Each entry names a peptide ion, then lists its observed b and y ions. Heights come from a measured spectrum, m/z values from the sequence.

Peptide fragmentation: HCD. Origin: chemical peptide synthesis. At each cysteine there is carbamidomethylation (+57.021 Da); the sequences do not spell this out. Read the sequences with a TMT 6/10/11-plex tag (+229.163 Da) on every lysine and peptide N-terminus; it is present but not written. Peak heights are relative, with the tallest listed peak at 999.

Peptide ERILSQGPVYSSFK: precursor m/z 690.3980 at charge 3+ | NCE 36
258.161 -> 80 = b2(2+)
262.176 -> 10 = y2(2+)
314.703 -> 30 = b3(2+)
359.213 -> 40 = b1
371.245 -> 30 = b4(2+)
376.276 -> 529 = y1
414.761 -> 60 = b5(2+)
478.790 -> 170 = b6(2+)
507.301 -> 529 = b7(2+)
515.314 -> 40 = b2
523.344 -> 390 = y2
528.800 -> 20 = y7(2+)
555.827 -> 629 = b8(2+)
605.361 -> 679 = b9(2+)
610.376 -> 589 = y3
628.398 -> 30 = b3
686.893 -> 280 = b10(2+)
697.408 -> 999 = y4
721.398 -> 90 = y11(2+)
730.409 -> 160 = b11(2+)
741.482 -> 50 = b4
773.925 -> 50 = b12(2+)
828.514 -> 70 = b5
855.991 -> 40 = y13(2+)
860.472 -> 889 = y5
959.540 -> 190 = y6
1013.594 -> 360 = b7
1056.593 -> 100 = y7
1113.614 -> 100 = y8
1209.715 -> 150 = b9
1328.705 -> 30 = y10
1372.779 -> 30 = b10

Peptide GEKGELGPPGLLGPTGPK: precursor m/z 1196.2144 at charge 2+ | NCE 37
376.276 -> 310 = y1
416.234 -> 150 = b2
473.328 -> 689 = y2
530.350 -> 659 = y3
631.398 -> 110 = y4
690.898 -> 200 = b10(2+)
728.450 -> 549 = y5
747.440 -> 230 = b11(2+)
773.492 -> 190 = b3
785.472 -> 999 = y6
803.982 -> 90 = b12(2+)
830.514 -> 130 = b4
832.493 -> 70 = b13(2+)
898.556 -> 330 = y7
931.543 -> 320 = b15(2+)
959.556 -> 739 = b5
960.054 -> 70 = b16(2+)
988.601 -> 90 = y16(2+)
1011.640 -> 60 = y8
1068.661 -> 80 = y9
1072.640 -> 519 = b6
1129.662 -> 809 = b7
1165.714 -> 190 = y10
1226.714 -> 120 = b8
1262.767 -> 450 = y11
1319.788 -> 350 = y12
1380.789 -> 220 = b10
1432.873 -> 90 = y13
1493.873 -> 360 = b11
1606.957 -> 310 = b12
1663.978 -> 180 = b13

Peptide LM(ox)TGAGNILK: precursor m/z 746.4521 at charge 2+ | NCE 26
343.254 -> 849 = b1
376.276 -> 999 = y1
489.360 -> 470 = y2
490.290 -> 220 = b2
575.329 -> 50 = y9(2+)
591.337 -> 190 = b3
602.444 -> 180 = y3
648.359 -> 110 = b4
716.487 -> 100 = y4
719.396 -> 200 = b5
773.508 -> 340 = y5
776.417 -> 50 = b6
844.545 -> 130 = y6
890.460 -> 170 = b7
901.567 -> 509 = y7
1002.615 -> 330 = y8
1003.544 -> 270 = b8
1116.628 -> 350 = b9
1149.650 -> 270 = y9